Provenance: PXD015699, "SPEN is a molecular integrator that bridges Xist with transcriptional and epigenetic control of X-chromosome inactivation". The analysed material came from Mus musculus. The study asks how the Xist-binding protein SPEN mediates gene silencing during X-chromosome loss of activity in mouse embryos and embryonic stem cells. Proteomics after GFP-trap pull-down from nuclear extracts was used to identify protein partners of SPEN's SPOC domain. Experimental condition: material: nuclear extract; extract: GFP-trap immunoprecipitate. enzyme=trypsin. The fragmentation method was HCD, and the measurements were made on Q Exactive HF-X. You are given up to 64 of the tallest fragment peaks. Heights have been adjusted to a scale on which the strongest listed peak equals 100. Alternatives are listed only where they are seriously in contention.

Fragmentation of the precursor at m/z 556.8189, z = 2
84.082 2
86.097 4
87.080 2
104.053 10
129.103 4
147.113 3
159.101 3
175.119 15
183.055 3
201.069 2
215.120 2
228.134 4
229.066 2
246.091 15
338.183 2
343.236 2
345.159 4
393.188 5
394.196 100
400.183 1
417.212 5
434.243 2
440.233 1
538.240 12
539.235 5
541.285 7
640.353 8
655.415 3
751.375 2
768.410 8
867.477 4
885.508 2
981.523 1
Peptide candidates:
1. VQEKADVPVK (0.90)
Modifications: none
Elemental formula: C49H85N13O16
Monoisotopic mass: 1111.6237 Da
Explained intensity: 9%
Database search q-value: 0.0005
Neutral mass: 1111.623 Da
Matched peaks:
84.082 2 imm(K-NH3)
86.097 4 ?
87.080 2 ?
104.053 10 ?
129.103 4 y(1)-H2O+
147.113 3 y(1)+
159.101 3 ?
175.119 15 ?
183.055 3 ?
201.069 2 ?
215.120 2 ?
228.134 4 b(2)+
229.066 2 ?
246.091 15 ?
338.183 2 ?
343.236 2 y(3)+
345.159 4 ?
393.188 5 ?
394.196 100 ?
400.183 1 ?
417.212 5 ?
434.243 2 y(8)-H2O++
440.233 1 ?
538.240 12 ?
539.235 5 ?
541.285 7 ?
640.353 8 ?
655.415 3 ?
751.375 2 ?
768.410 8 ?
867.477 4 y(8)-H2O+
885.508 2 y(8)+
981.523 1 ?
Further peaks fit a co-eluting peptide: MNVQVTQHR (2+), giving 175.12: y(1)+ | 246.09: b(2)+ | 345.16: b(3)+ | 440.23: y(3)+ | 541.29: y(4)+ | 640.35: y(5)+ | 768.41: y(6)+ | 981.52: y(8)+